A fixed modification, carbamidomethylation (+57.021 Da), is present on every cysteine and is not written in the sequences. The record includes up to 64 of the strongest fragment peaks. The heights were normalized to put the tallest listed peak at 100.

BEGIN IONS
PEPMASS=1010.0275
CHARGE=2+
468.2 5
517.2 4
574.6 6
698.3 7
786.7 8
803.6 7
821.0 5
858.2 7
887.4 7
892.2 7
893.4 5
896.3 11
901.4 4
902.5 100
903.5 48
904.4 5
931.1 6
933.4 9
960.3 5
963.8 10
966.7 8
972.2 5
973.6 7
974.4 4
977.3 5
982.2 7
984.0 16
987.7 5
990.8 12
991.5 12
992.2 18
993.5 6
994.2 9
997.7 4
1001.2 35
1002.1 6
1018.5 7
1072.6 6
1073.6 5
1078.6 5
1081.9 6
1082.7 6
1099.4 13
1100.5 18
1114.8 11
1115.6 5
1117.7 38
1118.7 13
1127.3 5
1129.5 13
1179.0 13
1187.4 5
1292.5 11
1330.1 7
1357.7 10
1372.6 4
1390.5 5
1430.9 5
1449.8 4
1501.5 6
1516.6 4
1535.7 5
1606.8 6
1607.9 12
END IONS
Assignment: GAANVDYTLLVPSSGAGITGR, probability 0.90
PTMs: none; Calculated monoisotopic mass: 2018.0433 Da; Precursor error: -1.4 ppm; Bonds covered: 4 of 20; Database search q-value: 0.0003; Organism: Ceratopteris richardii; Measured neutral mass: 2018.040 Da
Labelled peaks: 887.4 (b9-H2O); 902.5 (y10); 903.5 (y10 M+1); 1001.2 (precursor-H2O^2); 1018.5 (b10); 1100.5 (b11-NH3); 1114.8 (y12); 1115.6 (y12 M+1); 1117.7 (b11); 1118.7 (b11 M+1); 1606.8 (y16)

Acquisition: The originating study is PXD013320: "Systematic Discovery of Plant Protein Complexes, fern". Source organism: Ceratopteris richardii. Conditions of this sample: run type: fraction series; material: frond extract; extract: native extract, size exclusion chromatography. The enzyme used for digestion was trypsin. The instrument used was Orbitrap Fusion. Fragment tolerance: 0.5 m/z.